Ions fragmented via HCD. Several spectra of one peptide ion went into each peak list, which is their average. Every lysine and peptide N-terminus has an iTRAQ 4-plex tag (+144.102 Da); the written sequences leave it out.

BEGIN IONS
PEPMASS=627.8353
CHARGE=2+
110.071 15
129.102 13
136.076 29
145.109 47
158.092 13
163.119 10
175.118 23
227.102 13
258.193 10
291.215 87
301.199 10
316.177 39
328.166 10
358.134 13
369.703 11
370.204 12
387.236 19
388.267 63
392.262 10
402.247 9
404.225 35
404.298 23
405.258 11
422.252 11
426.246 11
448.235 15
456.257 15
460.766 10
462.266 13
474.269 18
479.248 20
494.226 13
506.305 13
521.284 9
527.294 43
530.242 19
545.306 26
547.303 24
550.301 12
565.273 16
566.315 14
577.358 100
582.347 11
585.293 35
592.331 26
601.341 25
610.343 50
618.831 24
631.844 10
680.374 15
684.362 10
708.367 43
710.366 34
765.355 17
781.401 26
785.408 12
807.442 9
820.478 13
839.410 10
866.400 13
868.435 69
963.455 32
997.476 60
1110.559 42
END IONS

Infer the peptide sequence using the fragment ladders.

Precursor (2+) at m/z 627.8353: neutral mass 1253.656 Da.

y series | from C-terminus | start H2O + H+ (19.018):
y1 175.118: +156.100 = R
y 547.303: +372.185 = a stretch of undetermined residues
y 710.366: +163.063 = Y
y 781.401: +71.035 = A
y 868.435: +87.034 = S
y 997.476: +129.041 = E
Interval from the last y ion to the full peptide (MH+): 257.19 = L/I with the terminal +144.10

Start at 1.007 (a proton) and follow the b series from the N-terminus:
b1 258.193: +257.186 = L/I with the terminal +144.10
b2 387.236: +129.043 = E
b3 474.269: +87.033 = S
b4 545.306: +71.037 = A
b5 708.367: +163.061 = Y
b6 839.410: +131.043 = M
MH+ - H2O - last b ion: 397.24 = a stretch of undetermined residues

b 839.410 plus y 175.118 differs from the neutral mass plus two protons by 241.14 = maybe L/I + Q; order not shown

Together the steps give LESAYM<gap 241.14>R, with each open stretch written as its mass. Mass does not tell L from I, so L stands for either.

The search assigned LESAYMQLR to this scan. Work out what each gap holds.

The gap of 241.14 is QL, calculated 241.143.
Total: 1253.656 Da calculated, 1253.656 Da from the precursor.

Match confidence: very strong
Annotation: 136.076 Y immonium, 145.109 cleaved tag, 158.092 y1-NH3, 175.118 y1, 258.193 b1, 387.236 b2, 456.257 b3-H2O, 474.269 b3, 527.294 b4-H2O, 545.306 b4, 547.303 y4, 618.831 p-H2O++, 680.374 a5, 708.367 b5, 710.366 y5, 781.401 y6, 839.410 b6, 868.435 y7, 997.476 y8